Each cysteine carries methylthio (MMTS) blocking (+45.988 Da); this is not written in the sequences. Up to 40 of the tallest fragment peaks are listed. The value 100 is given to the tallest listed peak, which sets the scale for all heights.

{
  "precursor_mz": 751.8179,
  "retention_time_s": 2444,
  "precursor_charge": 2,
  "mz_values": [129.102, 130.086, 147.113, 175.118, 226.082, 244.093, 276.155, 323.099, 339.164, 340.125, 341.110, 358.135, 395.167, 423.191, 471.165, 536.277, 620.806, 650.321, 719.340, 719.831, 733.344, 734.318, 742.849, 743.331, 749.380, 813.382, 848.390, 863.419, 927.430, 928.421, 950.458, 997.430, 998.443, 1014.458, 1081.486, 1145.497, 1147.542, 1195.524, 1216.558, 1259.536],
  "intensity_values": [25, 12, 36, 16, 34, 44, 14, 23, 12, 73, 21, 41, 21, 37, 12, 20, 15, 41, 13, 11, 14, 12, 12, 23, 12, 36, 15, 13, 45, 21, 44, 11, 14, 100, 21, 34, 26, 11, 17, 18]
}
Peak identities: 129.102 y1-18, 130.086 y1-17, 147.113 y1, 226.082 b2-18, 244.093 b2, 276.155 y2, 340.125 b3-18, 341.110 b3-17, 358.135 b3, 423.191 y3, 471.165 b4-18, 536.277 y4, 650.321 y5, 749.380 y6-64, 813.382 y6, 927.430 y7, 950.458 y8-64, 997.430 y8-17, 1014.458 y8, 1145.497 y9, 1259.536 y10
Possible identities:
- ENNMSNYNLM[+15.9949]EK | very strong
Calculated mass: 1501.6177 Da; Backbone bonds with an ion: 10 of 11; Protein: Sulfotransferase 2A6 (Sult2a6, P22789); Organism: Rattus norvegicus; Residues whose order the peaks leave open: E1-N2

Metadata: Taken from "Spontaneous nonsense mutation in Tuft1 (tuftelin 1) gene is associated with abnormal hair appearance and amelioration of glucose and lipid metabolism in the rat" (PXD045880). The analysed material came from Rattus norvegicus. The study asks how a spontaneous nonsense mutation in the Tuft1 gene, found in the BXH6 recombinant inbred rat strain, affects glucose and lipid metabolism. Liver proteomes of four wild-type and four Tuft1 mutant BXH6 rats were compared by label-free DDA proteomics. The sample: strain: BXH6 recombinant inbred; material: liver; genotype: wild type. Protease for the digest: trypsin. Note that the data were acquired on Orbitrap Exploris 480 with HCD fragmentation.